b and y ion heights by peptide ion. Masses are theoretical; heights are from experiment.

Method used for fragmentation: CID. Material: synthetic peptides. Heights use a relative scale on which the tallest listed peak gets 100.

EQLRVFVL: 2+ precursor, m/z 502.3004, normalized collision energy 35
231.170 30 y2
258.108 7 b2
371.193 11 b3
373.750 3 y6^2+
378.239 59 y3
387.219 5 b6^2+
436.753 100 b7^2+
437.779 48 y7^2+
477.307 7 y4
527.294 4 b4
626.362 7 b5
633.408 10 y5
746.492 8 y6
773.430 19 b6
872.499 27 b7

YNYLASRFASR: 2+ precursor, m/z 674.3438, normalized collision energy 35
262.151 8 y2
278.114 100 b2
333.188 8 y3
397.717 12 y7^2+
441.177 71 b3
454.259 17 y8^2+
480.257 54 y4
535.791 54 y9^2+
543.772 8 b9^2+
554.261 8 b4
587.288 4 b10^2+
592.812 17 y10^2+
625.298 8 b5
636.358 12 y5
723.390 12 y6
794.427 17 y7
868.431 38 b7
907.511 12 y8
1015.500 12 b8
1070.574 8 y9
1086.537 38 b9
1173.569 75 b10

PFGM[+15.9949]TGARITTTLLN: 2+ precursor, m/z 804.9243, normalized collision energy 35
245.128 1 b2
246.145 2 y2
302.150 1 b3
359.229 3 y3
417.700 2 b8^2+
449.185 3 b4
460.277 3 y4
466.282 1 y8^2+
474.242 2 b9^2+
524.766 4 b10^2+
530.311 7 y10^2+
550.233 2 b5
561.324 3 y5
575.290 4 b11^2+
607.254 11 b6
625.814 27 b12^2+
654.353 4 y12^2+
662.372 8 y6
678.292 2 b7
682.356 74 b13^2+
738.898 100 b14^2+
756.398 2 y14^2+
775.456 6 y7
834.393 14 b8
931.557 3 y8
947.477 20 b9
1002.594 2 y9
1048.524 16 b10
1059.616 6 y10
1149.572 12 b11
1160.663 3 y11
1250.620 13 b12
1307.699 2 y12
1363.704 14 b13
1364.720 12 y13
1476.788 2 b14

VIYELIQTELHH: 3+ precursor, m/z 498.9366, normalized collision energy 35
213.160 7 b2
406.220 1 y3
560.293 3 y9^2+
618.350 1 b5
636.310 2 y5
641.825 100 y10^2+
698.367 7 y11^2+
764.369 1 y6

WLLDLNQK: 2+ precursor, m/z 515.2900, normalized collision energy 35
275.171 1 y2
300.171 32 b2
389.214 11 y3
413.255 7 b3
502.298 8 y4
528.282 3 b4
617.325 20 y5
641.366 3 b5
730.409 100 y6
843.493 7 y7

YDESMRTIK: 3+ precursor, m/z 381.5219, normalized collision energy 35
130.602 3 y2^2+
147.113 5 y1
279.098 15 b2
324.697 3 y5^2+
361.245 26 y3
368.213 16 y6^2+
408.140 1 b3
432.734 70 y7^2+
442.184 2 b7^2+
490.247 100 y8^2+
498.726 2 b8^2+
517.346 2 y4

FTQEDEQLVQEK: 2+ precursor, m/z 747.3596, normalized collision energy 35
249.123 4 b2
276.155 15 y2
372.716 7 y6^2+
377.182 4 b3
404.214 62 y3
494.751 2 y8^2+
503.282 56 y4
506.225 14 b4
559.272 1 y9^2+
616.366 100 y5
621.251 16 b5
623.302 72 y10^2+
673.825 12 y11^2+
873.468 21 y7
878.353 18 b7
988.495 45 y8
991.437 34 b8
1090.505 66 b9
1117.537 40 y9
1218.564 26 b10
1245.596 16 y10
1346.643 5 y11
1347.606 21 b11

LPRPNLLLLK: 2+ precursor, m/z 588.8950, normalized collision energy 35
260.197 18 y2
289.674 1 b5^2+
300.228 1 y5^2+
346.216 5 b6^2+
367.245 6 b3
373.281 12 y3
402.758 28 b7^2+
459.300 31 b8^2+
483.827 9 y8^2+
486.365 7 y4
515.842 11 b9^2+
532.353 14 y9^2+
578.341 8 b5
599.449 1 y5
691.425 20 b6
713.492 5 y6
804.509 58 b7
810.545 12 y7
917.593 100 b8
1030.677 77 b9
1063.699 3 y9

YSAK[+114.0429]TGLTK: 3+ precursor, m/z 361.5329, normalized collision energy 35
147.113 8 y1
181.126 2 y3^2+
209.637 5 y4^2+
248.160 19 y2
251.103 41 b2
260.160 20 y5^2+
282.642 45 b4^2+
322.140 5 b3
333.166 30 b5^2+
381.229 17 y6^2+
416.748 100 y7^2+
418.266 66 y4
460.264 65 y8^2+
468.743 4 b8^2+
519.314 45 y5
564.278 8 b4
665.325 3 b5
722.347 1 b6

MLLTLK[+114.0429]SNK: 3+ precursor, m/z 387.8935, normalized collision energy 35
147.113 6 y1
245.132 20 b2
261.156 3 y2
295.666 13 y4^2+
348.188 14 y3
352.208 6 y5^2+
358.216 4 b3
402.732 15 y6^2+
407.746 5 b6^2+
451.262 3 b7^2+
459.264 100 b4
508.284 4 b8^2+
515.816 53 y8^2+
572.348 3 b5
590.326 6 y4
703.410 4 y5
804.457 2 y6

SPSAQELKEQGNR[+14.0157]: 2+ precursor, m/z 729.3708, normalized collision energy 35
272.124 4 b3
303.178 3 y2
343.161 9 b4
360.199 32 y3
429.743 2 y7^2+
471.220 21 b5
485.746 4 b9^2+
488.258 55 y4
494.265 6 y8^2+
549.775 22 b10^2+
558.294 7 y9^2+
593.812 63 y10^2+
600.262 28 b6
617.300 100 y5
637.328 100 y11^2+
685.855 43 y12^2+
713.346 29 b7
745.395 89 y6
841.441 28 b8
858.479 87 y7
970.484 28 b9
987.522 71 y8
1098.543 33 b10
1115.580 45 y9
1155.564 3 b11
1186.617 20 y10
1269.607 12 b12
1273.650 16 y11

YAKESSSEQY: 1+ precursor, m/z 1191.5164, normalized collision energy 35
363.203 3 b3
492.245 16 b4
526.214 3 y4
579.277 13 b5
613.246 5 y5
666.309 18 b6
700.278 8 y6
753.341 15 b7
829.321 11 y7
882.384 55 b8
957.416 61 y8
1010.443 100 b9
1028.453 17 y9

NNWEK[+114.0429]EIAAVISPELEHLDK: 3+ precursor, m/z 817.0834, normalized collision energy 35
262.140 3 y2
375.224 3 y3
415.172 11 b3
442.230 3 y7^2+
458.201 2 b6^2+
490.756 34 y8^2+
512.283 11 y4
514.743 3 b7^2+
534.272 36 y9^2+
544.215 9 b4
550.262 6 b8^2+
585.781 31 b9^2+
590.814 27 y10^2+
635.315 40 b10^2+
640.348 9 y11^2+
641.325 7 y5
675.867 8 y12^2+
691.857 13 b11^2+
711.385 9 y13^2+
735.373 23 b12^2+
754.409 9 y6
767.927 9 y14^2+
783.899 6 b13^2+
786.353 14 b5
832.449 5 y15^2+
848.420 4 b14^2+
883.452 8 y7
904.963 3 b15^2+
915.396 4 b6
953.518 12 y16^2+
969.484 3 b16^2+
980.505 96 y8
1018.039 10 y17^2+
1028.480 8 b7
1038.013 8 b17^2+
1067.537 100 y9
1094.555 9 b18^2+
1099.517 6 b8
1111.079 13 y18^2+
1152.069 3 b19^2+
1168.100 3 y19^2+
1170.554 15 b9
1180.621 43 y10
1269.622 19 b10
1279.689 8 y11
1350.726 4 y12
1382.706 8 b11
1421.763 1 y13
1469.738 3 b12